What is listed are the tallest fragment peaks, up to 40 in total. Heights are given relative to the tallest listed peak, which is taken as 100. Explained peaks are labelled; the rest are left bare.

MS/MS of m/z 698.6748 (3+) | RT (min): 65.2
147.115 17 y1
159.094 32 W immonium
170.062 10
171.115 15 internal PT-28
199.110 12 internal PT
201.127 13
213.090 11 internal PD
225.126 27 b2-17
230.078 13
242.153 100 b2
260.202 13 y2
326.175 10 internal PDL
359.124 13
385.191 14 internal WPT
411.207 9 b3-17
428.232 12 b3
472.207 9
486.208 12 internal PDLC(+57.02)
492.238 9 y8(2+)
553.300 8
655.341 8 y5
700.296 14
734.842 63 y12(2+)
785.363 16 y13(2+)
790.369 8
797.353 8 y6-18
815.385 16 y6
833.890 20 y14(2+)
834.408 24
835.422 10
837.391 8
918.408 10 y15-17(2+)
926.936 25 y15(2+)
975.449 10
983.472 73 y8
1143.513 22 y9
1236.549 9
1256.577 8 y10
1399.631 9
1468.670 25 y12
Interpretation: LQWPTPDLC(+57.02)PAC(+57.02)HEEIK (confidence 99%)
Modifications: carbamidomethylation on C9 and carbamidomethylation on C12; Calculated monoisotopic mass: 2092.9710 Da; Precursor mass error: +15.0 ppm; Explained intensity: 79%; Protein match: Sulfhydryl oxidase 2 (QSOX2, Q6ZRP7); Order not fixed by the main ion series: L1-Q2, P6-D7, P10-A11, H13-E15

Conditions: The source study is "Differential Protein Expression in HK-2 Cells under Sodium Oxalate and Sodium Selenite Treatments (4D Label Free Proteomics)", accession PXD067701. The biological material was derived from Homo sapiens. The sample: strain: HK-2; material: cells. Protease used: trypsin. Measured on Q Exactive (HCD).